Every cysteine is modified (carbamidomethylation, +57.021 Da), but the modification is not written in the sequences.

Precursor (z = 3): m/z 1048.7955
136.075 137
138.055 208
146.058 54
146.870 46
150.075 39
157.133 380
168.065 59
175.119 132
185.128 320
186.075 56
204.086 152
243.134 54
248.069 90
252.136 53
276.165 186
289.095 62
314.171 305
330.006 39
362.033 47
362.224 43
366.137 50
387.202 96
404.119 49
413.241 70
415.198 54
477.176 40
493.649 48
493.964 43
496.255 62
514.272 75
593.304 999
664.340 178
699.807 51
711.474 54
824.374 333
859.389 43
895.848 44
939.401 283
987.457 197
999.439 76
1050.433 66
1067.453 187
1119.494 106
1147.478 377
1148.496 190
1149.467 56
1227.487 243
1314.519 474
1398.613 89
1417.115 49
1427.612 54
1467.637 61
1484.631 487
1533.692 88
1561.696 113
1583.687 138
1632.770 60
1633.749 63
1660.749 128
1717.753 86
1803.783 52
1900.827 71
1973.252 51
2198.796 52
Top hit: ALEVEECRCPPGYVGLSCQDCAPGYTR
Confidence: 99%
Mods: only the fixed ones
Precursor mass error: +2.5 ppm
Intensity explained: 80%
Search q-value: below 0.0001
Protein's organism: Mus musculus
Order not shown by the fragments: A1-L2, E5-R8, G24-Y25
Fragment assignments: imm(Y) 136.075, a2 157.133, y1 175.119, b2 185.128, LE internal 243.134, SC internal 248.069, PPG internal 252.136, y2 276.165, CQ internal 289.095, b3 314.171, b4 413.241, PPGY internal 415.198, y4 496.255, y5 593.304, y6 664.340, b12²⁺ 699.807, y7 824.374, b15²⁺ 859.389, y8 939.401, b8 987.457, y18²⁺ 999.439, y9-NH3 1050.433, y9 1067.453, a9 1119.494, b9 1147.478, y20-H2O²⁺ 1148.496, y10 1227.487, y11 1314.519, b12 1398.613, y12 1427.612, y13 1484.631, b13 1561.696, y14 1583.687, b14 1660.749, b15 1717.753, y16 1803.783, y17 1900.827

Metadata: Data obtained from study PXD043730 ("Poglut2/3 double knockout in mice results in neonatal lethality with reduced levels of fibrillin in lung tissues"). Taxonomy: Mus musculus. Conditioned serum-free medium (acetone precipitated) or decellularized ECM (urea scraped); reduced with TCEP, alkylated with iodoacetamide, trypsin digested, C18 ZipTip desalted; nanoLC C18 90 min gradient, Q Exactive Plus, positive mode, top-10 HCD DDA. For digestion, trypsin was used. Fragmentation was carried out by HCD.